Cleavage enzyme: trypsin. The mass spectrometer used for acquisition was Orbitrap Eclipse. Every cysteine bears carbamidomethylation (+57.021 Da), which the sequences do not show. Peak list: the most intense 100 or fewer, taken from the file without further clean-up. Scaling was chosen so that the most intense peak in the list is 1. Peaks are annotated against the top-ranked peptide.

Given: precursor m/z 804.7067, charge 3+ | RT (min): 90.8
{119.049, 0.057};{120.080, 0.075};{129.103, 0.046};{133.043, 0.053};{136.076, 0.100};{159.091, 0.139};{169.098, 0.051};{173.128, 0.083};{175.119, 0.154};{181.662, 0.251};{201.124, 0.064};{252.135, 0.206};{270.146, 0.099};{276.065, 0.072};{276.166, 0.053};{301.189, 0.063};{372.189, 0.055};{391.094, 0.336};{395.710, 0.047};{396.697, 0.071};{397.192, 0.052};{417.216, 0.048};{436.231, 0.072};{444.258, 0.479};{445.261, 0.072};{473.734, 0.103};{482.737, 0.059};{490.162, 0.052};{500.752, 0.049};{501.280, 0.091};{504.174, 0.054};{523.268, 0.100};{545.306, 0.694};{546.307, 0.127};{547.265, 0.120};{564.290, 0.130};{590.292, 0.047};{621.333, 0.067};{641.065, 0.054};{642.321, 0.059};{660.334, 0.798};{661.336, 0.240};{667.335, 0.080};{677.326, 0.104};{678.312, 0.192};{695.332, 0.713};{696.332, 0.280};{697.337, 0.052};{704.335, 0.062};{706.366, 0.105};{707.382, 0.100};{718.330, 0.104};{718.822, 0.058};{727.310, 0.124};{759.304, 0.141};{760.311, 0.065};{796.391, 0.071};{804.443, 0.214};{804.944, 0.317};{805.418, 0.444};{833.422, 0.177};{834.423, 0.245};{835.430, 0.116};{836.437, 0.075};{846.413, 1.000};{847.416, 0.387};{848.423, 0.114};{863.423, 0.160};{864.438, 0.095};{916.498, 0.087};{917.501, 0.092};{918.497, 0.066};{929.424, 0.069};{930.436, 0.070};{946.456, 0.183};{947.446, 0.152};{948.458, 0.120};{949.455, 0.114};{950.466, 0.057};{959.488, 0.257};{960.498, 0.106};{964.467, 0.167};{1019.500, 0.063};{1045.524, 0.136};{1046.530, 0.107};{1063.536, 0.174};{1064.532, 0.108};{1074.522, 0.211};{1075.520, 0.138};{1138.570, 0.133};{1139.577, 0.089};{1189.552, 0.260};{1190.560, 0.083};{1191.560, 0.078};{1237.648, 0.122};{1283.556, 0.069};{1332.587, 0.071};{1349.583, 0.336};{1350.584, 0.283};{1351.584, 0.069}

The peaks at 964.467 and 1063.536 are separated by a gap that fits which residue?
Gap 99.069: valine (V), residue mass 99.068.

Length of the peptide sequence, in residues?
Residue count: 22.

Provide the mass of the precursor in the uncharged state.
Neutral mass = 3 × (m/z − 1.00728) = 2411.098 Da.

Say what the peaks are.
133.043	imm. C(cam)
159.091	imm. W
169.098	int PA
173.128	int TV-CO
175.119	y1
201.124	int TV
252.135	int PAT-H2O
270.146	int PAT
276.065	int CD
276.166	y2
391.094	int CDD
396.697	b8 2+
436.231	b4
444.258	y4
445.261	y4 13C
473.734	b10-H2O 2+
482.737	b10 2+
490.162	int VCDD
504.174	int CDDL
523.268	b11-H2O 2+
545.306	y5
546.307	y5 13C
547.265	b6-NH3
564.290	b6
642.321	y6-H2O
660.334	y6
661.336	y6 13C
667.335	a7
677.326	b7-H2O
695.332	b7
696.332	b7 13C
697.337	b7 13C2
727.310	b14 2+
835.430	a9
836.437	a9 13C
846.413	y7
847.416	y7 13C
848.423	y7 13C2
863.423	b9
946.456	b10-H2O
947.446	b10-NH3
948.458	b10-NH3 13C
949.455	b10-NH3 13C2
950.466	b10-NH3 13C3
959.488	y8
960.498	y8 13C
964.467	b10
1045.524	b11-H2O
1046.530	b11-H2O 13C
1063.536	b11
1064.532	b11 13C
1074.522	y9
1075.520	y9 13C
1189.552	y10
1190.560	y10 13C
1191.560	y10 13C2
1349.583	y11
1350.584	y11 13C
1351.584	y11 13C2

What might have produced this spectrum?
QGHLGAMPATVCDDLWDTPATR, high, 99%
Likely co-fragmented peptide: ALHQANAPLLVM(ox)DADPDEGFIR, 3+, precursor 803.73. Ions: y5 621.333, b7 706.366, y7 833.422, b9 916.498